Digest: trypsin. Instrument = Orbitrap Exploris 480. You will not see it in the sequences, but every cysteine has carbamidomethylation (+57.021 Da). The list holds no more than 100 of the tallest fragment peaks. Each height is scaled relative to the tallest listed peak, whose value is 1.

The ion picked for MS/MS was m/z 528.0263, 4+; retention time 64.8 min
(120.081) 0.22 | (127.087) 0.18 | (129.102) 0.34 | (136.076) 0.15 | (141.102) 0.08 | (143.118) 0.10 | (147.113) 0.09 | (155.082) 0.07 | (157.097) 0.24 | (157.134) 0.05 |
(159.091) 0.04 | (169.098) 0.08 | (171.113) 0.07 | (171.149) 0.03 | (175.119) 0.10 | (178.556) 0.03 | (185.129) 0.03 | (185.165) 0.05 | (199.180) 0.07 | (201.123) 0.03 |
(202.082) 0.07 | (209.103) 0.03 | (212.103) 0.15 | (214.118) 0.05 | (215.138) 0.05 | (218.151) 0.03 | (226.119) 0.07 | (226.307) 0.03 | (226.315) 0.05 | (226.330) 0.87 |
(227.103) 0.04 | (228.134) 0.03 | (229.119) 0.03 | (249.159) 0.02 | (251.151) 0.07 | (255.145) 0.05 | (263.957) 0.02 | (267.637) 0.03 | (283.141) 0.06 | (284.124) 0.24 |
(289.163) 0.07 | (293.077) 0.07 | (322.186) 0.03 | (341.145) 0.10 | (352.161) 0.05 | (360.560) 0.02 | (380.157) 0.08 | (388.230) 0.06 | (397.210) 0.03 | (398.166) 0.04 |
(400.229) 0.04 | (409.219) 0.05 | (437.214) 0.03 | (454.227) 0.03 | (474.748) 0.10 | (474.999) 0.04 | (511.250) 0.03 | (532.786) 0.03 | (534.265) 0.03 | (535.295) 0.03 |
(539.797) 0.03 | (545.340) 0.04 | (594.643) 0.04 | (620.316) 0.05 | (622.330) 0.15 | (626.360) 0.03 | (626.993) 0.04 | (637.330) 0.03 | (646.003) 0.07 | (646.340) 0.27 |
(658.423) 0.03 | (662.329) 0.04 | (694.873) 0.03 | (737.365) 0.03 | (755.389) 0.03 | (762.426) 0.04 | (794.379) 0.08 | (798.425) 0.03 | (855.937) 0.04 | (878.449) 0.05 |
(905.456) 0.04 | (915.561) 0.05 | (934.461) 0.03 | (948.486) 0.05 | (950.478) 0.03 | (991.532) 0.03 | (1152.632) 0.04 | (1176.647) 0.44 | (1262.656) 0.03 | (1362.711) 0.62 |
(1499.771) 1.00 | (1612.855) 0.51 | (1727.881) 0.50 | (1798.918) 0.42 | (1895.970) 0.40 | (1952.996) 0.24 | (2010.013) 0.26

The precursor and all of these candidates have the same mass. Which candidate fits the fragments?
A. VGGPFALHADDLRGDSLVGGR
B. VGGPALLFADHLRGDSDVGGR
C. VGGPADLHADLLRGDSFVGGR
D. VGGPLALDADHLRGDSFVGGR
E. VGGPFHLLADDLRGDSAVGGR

Select C (VGGPADLHADLLRGDSFVGGR).

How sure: 99%
Fragment matches:
* 120.08 = immonium F
* 127.09 = int GP-CO
* 129.10 = a2
* 141.10 = int PA-CO
* 155.08 = int GP
* 157.10 = b2
* 169.10 = int PA
* 175.12 = y1
* 201.12 = int DL-CO
* 209.10 = int HA
* 212.10 = int GGP
* 214.12 = b3
* 226.12 = int GPA
* 229.12 = int DL
* 251.15 = int LH
* 283.14 = int GGPA
* 284.12 = int PAD
* 289.16 = y3
* 322.19 = int LHA
* 341.15 = int GPAD
* 388.23 = y4
* 397.21 = int PADL
* 437.21 = int ADLH
* 474.75 = y18++++
* 475.00 = y18++++ isotope
* 534.27 = int PADLH
* 535.30 = y5
* 622.33 = y6
* 637.33 = y12-H2O++
* 646.34 = y12++
* 794.38 = y8
* 798.43 = y15-NH3++
* 855.94 = y16-NH3++
* 948.49 = y18++
* 950.48 = y9
* 1176.65 = y11
* 1362.71 = y13
* 1499.77 = y14
* 1612.86 = y15
* 1727.88 = y16
* 1798.92 = y17
* 1895.97 = y18
* 1953.00 = y19
* 2010.01 = y20